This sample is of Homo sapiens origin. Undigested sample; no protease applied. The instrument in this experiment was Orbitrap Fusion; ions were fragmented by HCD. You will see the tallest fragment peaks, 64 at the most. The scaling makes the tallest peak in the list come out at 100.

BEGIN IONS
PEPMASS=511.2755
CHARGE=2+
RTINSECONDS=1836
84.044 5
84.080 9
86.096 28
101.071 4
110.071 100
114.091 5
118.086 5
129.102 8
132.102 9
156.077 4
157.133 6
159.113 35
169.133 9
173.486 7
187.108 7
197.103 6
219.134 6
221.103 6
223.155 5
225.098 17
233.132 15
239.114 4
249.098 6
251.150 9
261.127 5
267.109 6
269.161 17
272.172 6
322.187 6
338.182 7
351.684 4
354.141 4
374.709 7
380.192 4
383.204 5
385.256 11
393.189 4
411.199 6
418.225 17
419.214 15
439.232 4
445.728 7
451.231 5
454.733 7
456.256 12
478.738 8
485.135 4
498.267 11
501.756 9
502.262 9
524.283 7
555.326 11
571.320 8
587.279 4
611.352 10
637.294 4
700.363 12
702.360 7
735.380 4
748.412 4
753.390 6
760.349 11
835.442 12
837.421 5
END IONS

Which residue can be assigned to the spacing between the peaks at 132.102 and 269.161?
Taking the difference yields 137.059, in agreement with histidine (H), residue mass 137.059.

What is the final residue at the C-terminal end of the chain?
Leucine or isoleucine, symbol L/I.

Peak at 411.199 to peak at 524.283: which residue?
Subtraction gives 113.084, which matches the residue mass of leucine or isoleucine (L/I) (113.084).

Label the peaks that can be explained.
132.102 y1 +L, 269.161 y2 +H, 498.267 y4 +TQ, 611.352 y5 +I, 748.412 y6 +H, 374.709 y6^2+, 835.442 y7 +S, 418.225 y7^2+, 187.108 b2 +SV, 411.199 b4 +SH, 524.283 b5 +I, 753.390 b7 +TQ, 445.728 b8^2+ +H, 114.091 y1-H2O, 251.150 y2-H2O, 380.192 y3-NH3, 393.189 b4-H2O, 735.380 b7-H2O, 159.113 a2, 383.204 a4, 197.103 int SH-CO, 225.098 int SH, 338.182 int SHI, 439.232 int SHIT, 84.044 imm(Q-NH3), 86.096 imm(L/I), 101.071 imm(Q), 110.071 imm(H)

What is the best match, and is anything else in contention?
1. SVSHITQHL (99%)